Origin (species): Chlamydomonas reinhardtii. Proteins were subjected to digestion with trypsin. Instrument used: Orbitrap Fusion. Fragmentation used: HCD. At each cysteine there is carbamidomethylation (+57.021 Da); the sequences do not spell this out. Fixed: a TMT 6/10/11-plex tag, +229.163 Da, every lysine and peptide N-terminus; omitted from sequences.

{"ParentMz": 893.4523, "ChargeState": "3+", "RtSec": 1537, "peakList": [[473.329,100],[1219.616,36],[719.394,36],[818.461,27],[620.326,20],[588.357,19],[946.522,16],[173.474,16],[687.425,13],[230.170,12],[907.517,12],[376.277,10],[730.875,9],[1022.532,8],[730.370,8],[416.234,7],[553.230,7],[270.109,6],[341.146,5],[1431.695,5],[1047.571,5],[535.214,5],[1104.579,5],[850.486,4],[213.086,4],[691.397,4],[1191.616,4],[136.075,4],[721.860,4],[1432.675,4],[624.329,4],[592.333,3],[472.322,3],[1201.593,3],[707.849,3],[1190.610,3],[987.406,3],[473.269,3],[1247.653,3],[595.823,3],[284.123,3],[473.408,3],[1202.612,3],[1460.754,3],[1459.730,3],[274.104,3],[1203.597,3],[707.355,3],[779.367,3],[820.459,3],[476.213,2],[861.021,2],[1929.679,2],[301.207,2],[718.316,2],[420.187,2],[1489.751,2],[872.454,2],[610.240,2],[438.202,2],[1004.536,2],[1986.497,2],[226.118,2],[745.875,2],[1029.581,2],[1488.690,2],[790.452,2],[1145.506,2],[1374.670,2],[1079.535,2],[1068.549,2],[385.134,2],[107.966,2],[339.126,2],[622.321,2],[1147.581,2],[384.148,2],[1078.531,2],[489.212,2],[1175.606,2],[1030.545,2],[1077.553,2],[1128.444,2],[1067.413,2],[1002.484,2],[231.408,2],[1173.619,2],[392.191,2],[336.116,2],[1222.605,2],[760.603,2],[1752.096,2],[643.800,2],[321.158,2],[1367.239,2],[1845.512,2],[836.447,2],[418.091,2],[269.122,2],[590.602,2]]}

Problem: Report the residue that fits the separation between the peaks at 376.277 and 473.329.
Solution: The interval measures 97.052 and matches proline (P), residue mass 97.053.

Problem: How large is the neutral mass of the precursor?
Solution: The value is 2677.335 Da, the product of (m/z − 1.00728) and 3.

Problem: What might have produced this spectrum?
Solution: ADGFVVQTGDPDGPADGYVDPK
Assignment confidence: near certain, 99%

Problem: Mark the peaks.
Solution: immonium Y (136.075) | int(DP) (213.086) | int(GPA) (226.118) | cleaved tag (230.170) | int(GDP) (270.109) | int(TGD) (274.104) | int(PAD) (284.123) | b1 (301.207) | int(DGPA) (341.146) | y1 (376.277) | int(GDPD) (385.134) | b2 (416.234) | int(PDGPA) (438.202) | y2 (473.329) | int(PDGPAD) (553.230) | y3 (588.357) | a4 (592.333) | y9^2 (595.823) | b4 (620.326) | y10^2 (624.329) | y4 (687.425) | a5 (691.397) | b5 (719.394) | y12-NH3^2 (721.860) | y12^2 (730.370) | y12^2 isotope (730.875) | y13-NH3^2 (779.367) | b6 (818.461) | y5 (850.486) | y6 (907.517) | b7 (946.522) | y7-H2O (1004.536) | y7 (1022.532) | b8-NH3 (1030.545) | b8 (1047.571) | b9 (1104.579) | a10 (1191.616) | b10-H2O (1201.593) | b10 (1219.616) | y10 (1247.653) | b12 (1431.695) | y12 (1459.730)